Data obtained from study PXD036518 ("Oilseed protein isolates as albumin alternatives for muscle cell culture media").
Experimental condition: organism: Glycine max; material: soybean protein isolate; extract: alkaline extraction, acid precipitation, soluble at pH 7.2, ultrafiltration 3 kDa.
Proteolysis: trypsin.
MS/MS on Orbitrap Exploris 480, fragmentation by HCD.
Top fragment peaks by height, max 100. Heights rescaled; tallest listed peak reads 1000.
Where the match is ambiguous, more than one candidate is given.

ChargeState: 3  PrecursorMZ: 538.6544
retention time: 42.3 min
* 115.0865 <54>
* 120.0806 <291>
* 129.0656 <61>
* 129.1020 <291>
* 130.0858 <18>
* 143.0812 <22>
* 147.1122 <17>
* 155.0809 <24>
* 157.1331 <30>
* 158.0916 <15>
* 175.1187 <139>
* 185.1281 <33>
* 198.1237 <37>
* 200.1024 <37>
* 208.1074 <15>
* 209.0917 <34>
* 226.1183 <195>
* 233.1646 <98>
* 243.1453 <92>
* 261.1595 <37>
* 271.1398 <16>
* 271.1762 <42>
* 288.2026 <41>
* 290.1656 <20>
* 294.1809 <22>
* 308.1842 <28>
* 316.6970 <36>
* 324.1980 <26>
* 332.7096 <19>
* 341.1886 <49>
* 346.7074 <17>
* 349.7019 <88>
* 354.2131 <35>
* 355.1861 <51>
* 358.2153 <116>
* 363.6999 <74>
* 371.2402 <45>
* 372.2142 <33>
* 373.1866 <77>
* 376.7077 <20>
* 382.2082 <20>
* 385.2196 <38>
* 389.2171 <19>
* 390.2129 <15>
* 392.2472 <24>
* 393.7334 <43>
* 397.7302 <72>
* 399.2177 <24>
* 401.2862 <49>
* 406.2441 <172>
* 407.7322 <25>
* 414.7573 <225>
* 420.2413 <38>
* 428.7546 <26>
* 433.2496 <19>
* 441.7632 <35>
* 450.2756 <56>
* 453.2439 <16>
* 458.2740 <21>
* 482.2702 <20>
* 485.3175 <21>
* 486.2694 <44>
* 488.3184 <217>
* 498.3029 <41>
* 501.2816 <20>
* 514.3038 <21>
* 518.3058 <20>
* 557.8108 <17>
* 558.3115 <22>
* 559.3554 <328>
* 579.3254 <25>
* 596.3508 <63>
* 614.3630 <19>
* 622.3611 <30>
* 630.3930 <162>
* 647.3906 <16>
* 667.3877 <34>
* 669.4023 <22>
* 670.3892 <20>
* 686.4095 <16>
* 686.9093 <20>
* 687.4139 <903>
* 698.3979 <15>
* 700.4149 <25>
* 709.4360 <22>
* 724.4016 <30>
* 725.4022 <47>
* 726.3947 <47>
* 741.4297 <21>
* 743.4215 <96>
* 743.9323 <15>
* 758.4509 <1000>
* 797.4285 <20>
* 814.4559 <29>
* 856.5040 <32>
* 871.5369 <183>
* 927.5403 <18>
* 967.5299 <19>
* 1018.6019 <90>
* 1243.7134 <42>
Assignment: KNKPQFLAGAASLLR (confident)
PTMs: none
Elemental formula: C73H124N22O19
Error: +0.0 ppm
Intensity explained: 71%
Cleavages seen: 12 of 14
Ions assigned:
115.0865  internal AA-CO
120.0806  Imm-F
129.0656  internal AG
143.0812  internal AA
157.1331  internal LA-CO
158.0916  y1-NH3
175.1187  y1
185.1281  internal LA
200.1024  internal AGA
226.1183  b2-NH3
233.1646  internal FL-CO
243.1453  b2
261.1595  internal FL
271.1398  internal AGAA
271.1762  y2-NH3
288.2026  y2
290.1656  b5-NH3++
354.2131  b3-NH3
363.6999  b6-NH3++
371.2402  b3
372.2142  b6++
373.1866  internal PQF
389.2171  internal QFL
401.2862  y3
420.2413  b7-NH3++
428.7546  b7++
486.2694  internal PQFL
488.3184  y4
501.2816  internal KPQF
559.3554  y5
579.3254  b5-NH3
596.3508  b5
622.3611  y12++
630.3930  y6
669.4023  y7-H2O
670.3892  y7-NH3
686.4095  y13++
686.9093  y13++ isotope
687.4139  y7
725.4022  b6-H2O
726.3947  b6-NH3
741.4297  y8-NH3
743.4215  b6
758.4509  y8
856.5040  b7
871.5369  y9
927.5403  b8
967.5299  b9-NH3
1018.6019  y10
1243.7134  y12